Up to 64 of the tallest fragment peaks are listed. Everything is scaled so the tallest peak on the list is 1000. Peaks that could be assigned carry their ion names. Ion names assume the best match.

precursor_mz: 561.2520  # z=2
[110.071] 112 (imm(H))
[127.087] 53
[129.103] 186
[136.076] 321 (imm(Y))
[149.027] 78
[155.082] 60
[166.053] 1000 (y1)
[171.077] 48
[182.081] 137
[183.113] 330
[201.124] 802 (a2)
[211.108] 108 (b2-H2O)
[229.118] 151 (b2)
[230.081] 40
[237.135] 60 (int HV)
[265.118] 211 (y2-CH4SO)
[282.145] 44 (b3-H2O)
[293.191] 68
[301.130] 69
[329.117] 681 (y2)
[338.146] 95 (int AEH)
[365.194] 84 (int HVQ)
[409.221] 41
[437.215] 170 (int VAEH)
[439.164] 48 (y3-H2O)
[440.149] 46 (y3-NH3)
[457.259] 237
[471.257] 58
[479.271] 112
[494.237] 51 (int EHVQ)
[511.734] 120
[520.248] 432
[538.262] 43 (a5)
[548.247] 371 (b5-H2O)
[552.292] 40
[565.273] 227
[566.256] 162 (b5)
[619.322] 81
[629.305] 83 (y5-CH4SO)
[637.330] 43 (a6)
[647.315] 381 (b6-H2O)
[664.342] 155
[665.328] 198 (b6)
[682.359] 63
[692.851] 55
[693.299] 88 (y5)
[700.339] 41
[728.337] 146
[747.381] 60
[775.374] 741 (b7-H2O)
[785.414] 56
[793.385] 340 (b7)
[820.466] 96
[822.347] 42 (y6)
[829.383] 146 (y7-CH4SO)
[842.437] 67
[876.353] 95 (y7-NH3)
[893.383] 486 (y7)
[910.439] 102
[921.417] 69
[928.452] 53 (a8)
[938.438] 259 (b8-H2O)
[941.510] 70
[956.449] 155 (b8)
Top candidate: EVAEHVQYM[+15.9949]
Conf.: secure
Could also be: n/a
Modified residues: oxidation on M9; Calculated mass: 1120.4859 Da; Precursor mass error: +3.2 ppm; Intensity explained: 69%; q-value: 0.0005; Protein: Geminin (GMNN, O75496); Location: 143-151; Species: Homo sapiens

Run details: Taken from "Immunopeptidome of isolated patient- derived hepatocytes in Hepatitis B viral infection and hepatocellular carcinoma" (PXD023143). Origin (species): Homo sapiens. Sample details: extract: HLA-I bound peptides (immunoprecipitation). Protease: none. Recorded with HCD fragmentation (instrument: Orbitrap Fusion Lumos).